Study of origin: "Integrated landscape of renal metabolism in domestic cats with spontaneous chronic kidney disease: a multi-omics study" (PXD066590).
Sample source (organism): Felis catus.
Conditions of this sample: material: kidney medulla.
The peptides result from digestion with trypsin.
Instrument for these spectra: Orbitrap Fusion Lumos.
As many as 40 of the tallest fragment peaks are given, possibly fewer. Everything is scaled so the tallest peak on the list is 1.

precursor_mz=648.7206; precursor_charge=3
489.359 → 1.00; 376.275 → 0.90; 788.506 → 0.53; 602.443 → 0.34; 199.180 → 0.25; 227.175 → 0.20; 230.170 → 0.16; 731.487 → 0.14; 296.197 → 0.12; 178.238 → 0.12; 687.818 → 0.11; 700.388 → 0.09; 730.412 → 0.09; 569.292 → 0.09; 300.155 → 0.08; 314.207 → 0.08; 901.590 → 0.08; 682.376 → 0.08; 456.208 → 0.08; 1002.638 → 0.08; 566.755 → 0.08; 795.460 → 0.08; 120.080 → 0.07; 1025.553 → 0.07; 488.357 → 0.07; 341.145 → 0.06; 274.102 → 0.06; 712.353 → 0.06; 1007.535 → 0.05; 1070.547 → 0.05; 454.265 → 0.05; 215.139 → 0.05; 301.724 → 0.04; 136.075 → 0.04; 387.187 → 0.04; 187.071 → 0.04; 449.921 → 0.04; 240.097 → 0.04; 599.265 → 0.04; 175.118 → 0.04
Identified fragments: 187.07 int AD | 199.18 a2 | 215.14 int TI | 227.18 b2 | 230.17 cleaved tag | 274.10 int SAD | 296.20 b3-H2O | 300.16 int ADI | 301.72 y3++ | 314.21 b3 | 376.28 y1 | 387.19 int ISAD | 489.36 y2 | 602.44 y3 | 682.38 b7-H2O | 700.39 b7 | 731.49 y4 | 788.51 y5 | 795.46 b8-H2O | 901.59 y6 | 1002.64 y7 | 1025.55 b10-H2O
Interpretation: ILSISADIETIGEILK(tmt)
Reliability: secure, 99%
Also possible: n/a
Chemical formula: C85[13C]4H155N18[15N]O28 | Error: +0.3 ppm | Explained intensity: 79% | Bond coverage: 10 of 15 | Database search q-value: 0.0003 | From protein: Heterogeneous nuclear ribonucleoprotein K (HNRNPK, A0ABI7WK84) | Location: 87-102 | Organism: Felis catus | Precursor neutral mass: 1943.140 Da | Order not fixed by the main ion series: I4-D7, I8-E9